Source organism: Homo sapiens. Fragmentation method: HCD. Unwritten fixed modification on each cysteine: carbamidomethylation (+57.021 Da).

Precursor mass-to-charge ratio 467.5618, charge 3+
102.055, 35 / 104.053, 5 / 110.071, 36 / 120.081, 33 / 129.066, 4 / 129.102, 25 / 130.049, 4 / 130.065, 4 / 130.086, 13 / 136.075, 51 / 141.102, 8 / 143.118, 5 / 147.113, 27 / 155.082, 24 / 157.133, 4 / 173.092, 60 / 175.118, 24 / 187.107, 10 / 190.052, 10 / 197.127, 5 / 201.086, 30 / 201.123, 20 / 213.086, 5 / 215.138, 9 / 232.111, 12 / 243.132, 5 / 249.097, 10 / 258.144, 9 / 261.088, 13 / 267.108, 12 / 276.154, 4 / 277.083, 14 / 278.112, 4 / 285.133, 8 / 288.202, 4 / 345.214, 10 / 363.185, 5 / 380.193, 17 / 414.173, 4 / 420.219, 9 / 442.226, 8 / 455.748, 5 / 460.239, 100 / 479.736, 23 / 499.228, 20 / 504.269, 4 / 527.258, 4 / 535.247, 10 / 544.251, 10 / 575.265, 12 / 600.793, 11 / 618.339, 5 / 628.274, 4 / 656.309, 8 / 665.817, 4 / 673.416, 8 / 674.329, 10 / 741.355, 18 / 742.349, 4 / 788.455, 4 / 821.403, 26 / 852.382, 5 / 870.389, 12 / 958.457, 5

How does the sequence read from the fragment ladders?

The precursor m/z of 467.5618 at charge 3+ translates to a neutral mass of 1399.664 Da.

y series, C-terminal end first, starting from the mass of water plus a proton (19.018):
y1 147.113: +128.095 = K
y2 276.154: +129.041 = E
y3 363.185: +87.031 = S
y4 460.239: +97.054 = P
y5 575.265: +115.026 = D
y6 674.329: +99.064 = V
y7 821.403: +147.074 = F
y8 958.457: +137.054 = H
MH+ minus the last y ion: 442.21 = unidentified residues

Together the steps give <gap 442.21>HFVDPSEK, with each open stretch written as its mass.

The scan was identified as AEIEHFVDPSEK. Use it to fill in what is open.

AEIE weighs 442.206, for the gap of 442.21.
Peptide mass: 1399.662 Da (calculated).

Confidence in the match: high
Fragment matches:
y1: 147.11
y2: 276.15
y3: 363.19
y4: 460.24
y5: 575.27
y6: 674.33
y7: 821.40
y8: 958.46
y8 2+: 479.74
y9 2+: 544.25
y10 2+: 600.79
b2: 201.09
y1-H2O: 129.10
y1-NH3: 130.09
y2-H2O: 258.14
y4-H2O: 442.23
y9-H2O 2+: 535.25
y11-H2O 2+: 656.31
a2: 173.09
int(DP): 213.09
int(EI-CO): 215.14
int(EI): 243.13
int(EH-H2O): 249.10
int(EH): 267.11
int(HF): 285.13
int(IEH): 380.19
int(EHF): 414.17
int(HFVD): 499.23
int(IEHF): 527.26
E immonium: 102.06
H immonium: 110.07
F immonium: 120.08